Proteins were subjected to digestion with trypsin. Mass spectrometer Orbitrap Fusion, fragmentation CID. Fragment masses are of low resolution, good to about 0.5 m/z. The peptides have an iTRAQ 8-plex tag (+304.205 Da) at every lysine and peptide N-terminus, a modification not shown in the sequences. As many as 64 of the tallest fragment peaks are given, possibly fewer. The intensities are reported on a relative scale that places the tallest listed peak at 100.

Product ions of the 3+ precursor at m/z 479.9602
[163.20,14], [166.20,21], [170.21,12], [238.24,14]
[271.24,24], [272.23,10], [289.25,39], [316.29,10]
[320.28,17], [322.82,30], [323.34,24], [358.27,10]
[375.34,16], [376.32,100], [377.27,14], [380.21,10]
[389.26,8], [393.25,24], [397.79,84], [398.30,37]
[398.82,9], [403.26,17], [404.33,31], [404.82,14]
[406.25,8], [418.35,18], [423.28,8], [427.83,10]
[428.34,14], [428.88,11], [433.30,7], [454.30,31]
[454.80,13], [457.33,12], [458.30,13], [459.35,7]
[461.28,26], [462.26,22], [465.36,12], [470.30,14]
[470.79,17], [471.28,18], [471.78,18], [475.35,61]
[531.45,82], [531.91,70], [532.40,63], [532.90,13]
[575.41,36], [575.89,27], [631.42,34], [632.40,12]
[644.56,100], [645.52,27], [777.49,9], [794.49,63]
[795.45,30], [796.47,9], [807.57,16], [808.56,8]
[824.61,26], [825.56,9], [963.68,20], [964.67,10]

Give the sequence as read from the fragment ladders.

The uncharged mass of the precursor at m/z 479.9602 (3+) is 1436.859 Da.

y series, read from the C-terminus, starting from water plus a proton (19.018):
y2 289.25: +270.23 = a gap (could be N + R, in either order)
y3 376.32: +87.07 = S
y4 475.35: +99.03 = V
y5 631.42: +156.07 = R
y6 794.49: +163.07 = Y
From the end of the y ladder to the whole peptide (MH+): 643.38 = an open gap

b series | from N-terminus | start H+ (1.007):
b1 418.35: +417.34 = L/I with the terminal +304.21
b2 531.45: +113.10 = L/I
b3 644.56: +113.11 = L/I
b4 807.57: +163.01 = Y
b5 963.68: +156.11 = R

Putting the steps together: LLLYRVS{270.23}. This is not a full sequence. Read L as L or I.

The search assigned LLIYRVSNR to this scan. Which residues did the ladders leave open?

Gap 270.23 -> NR (270.144)
Peptide mass: 1436.877 Da (calculated).

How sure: 99%
Ion assignments: 238.24: y4^2, 271.24: y2-H2O, 289.25: y2, 316.29: y5^2, 358.27: y3-H2O, 376.32: y3, 377.27: y3+i, 397.79: y6^2, 404.33: b4^2, 418.35: b1, 454.30: y7^2, 457.33: y4-H2O, 458.30: y4-NH3, 475.35: y4, 531.45: b2, 531.91: b6^2, 575.41: b7^2, 631.42: y5, 644.56: b3, 645.52: b3+i, 777.49: y6-NH3, 794.49: y6, 795.45: y6+i, 807.57: b4, 808.56: b4+i, 963.68: b5, 964.67: b5+i